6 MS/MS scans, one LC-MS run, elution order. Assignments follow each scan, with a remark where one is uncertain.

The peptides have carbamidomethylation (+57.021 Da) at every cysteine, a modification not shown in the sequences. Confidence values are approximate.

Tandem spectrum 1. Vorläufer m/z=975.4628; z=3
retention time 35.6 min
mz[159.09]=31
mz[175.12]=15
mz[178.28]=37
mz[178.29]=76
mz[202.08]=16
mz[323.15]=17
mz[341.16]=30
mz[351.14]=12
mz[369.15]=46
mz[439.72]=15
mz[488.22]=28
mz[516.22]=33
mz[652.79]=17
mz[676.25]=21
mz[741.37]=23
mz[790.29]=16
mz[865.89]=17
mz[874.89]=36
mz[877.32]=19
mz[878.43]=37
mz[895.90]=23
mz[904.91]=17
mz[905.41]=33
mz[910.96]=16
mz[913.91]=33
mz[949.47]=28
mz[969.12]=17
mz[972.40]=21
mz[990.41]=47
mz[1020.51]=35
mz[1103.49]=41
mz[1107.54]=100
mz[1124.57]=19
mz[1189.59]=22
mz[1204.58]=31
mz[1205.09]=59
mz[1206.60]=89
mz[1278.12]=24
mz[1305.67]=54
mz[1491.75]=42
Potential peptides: no peptide assigned

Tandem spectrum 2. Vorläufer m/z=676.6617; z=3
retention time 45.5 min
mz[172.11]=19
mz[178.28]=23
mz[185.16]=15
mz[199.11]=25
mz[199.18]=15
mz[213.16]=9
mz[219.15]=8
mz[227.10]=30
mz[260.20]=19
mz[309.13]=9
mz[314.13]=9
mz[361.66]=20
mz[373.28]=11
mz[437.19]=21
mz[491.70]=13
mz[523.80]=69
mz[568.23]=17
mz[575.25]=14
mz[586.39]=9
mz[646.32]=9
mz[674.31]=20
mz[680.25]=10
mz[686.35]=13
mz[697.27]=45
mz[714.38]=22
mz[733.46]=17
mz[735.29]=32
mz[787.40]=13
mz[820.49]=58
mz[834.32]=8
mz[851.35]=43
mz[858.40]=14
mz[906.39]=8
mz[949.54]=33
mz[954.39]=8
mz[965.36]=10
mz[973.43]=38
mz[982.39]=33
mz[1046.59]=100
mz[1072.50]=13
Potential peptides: none found

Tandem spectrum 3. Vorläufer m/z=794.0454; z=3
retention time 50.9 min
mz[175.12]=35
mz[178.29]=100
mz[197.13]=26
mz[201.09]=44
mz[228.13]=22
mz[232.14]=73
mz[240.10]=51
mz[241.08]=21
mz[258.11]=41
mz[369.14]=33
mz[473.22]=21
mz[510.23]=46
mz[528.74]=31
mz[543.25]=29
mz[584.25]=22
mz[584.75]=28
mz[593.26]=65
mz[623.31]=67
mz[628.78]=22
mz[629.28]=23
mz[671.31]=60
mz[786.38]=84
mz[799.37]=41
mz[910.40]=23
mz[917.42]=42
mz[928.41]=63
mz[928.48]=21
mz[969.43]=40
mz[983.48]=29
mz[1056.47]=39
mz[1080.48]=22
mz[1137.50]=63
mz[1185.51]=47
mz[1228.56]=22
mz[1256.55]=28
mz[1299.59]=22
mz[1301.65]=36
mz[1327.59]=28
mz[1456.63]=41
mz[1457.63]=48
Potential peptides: no reliable match

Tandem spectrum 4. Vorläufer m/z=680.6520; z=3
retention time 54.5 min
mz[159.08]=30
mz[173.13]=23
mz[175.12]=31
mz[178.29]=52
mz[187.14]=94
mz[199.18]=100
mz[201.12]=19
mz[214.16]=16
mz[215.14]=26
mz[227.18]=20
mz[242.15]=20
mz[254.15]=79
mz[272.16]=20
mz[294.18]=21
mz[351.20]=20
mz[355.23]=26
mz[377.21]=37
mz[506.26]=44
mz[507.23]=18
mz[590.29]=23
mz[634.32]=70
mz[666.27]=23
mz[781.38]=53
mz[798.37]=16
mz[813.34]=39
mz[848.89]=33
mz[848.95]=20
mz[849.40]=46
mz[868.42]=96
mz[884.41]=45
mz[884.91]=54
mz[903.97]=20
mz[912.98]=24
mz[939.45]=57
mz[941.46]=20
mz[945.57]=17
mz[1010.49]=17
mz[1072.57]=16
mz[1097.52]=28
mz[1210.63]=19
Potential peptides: unknown

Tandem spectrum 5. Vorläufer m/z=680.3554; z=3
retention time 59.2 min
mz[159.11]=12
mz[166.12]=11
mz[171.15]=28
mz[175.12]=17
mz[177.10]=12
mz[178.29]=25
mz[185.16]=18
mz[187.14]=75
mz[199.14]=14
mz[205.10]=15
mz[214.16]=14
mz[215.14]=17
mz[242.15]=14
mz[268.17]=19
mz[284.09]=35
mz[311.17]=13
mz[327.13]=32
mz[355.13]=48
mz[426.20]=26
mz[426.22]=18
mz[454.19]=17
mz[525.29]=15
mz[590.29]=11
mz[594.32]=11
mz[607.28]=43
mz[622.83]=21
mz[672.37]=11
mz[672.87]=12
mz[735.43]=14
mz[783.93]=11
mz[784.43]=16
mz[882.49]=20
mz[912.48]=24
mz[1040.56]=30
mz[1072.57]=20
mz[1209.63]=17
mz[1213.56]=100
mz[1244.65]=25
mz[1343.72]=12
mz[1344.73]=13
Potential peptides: not identified

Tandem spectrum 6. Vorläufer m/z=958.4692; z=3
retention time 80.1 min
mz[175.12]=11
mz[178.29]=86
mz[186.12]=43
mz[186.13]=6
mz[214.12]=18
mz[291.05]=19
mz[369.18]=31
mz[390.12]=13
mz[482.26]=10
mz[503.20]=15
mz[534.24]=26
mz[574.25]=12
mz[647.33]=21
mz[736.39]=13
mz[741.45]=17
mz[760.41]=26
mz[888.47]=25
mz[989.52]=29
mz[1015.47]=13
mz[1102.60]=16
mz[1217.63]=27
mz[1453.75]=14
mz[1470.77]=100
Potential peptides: no confident match

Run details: Taxonomy: Escherichia coli. Peptides were generated by digestion with trypsin. The instrument was Orbitrap Fusion Lumos.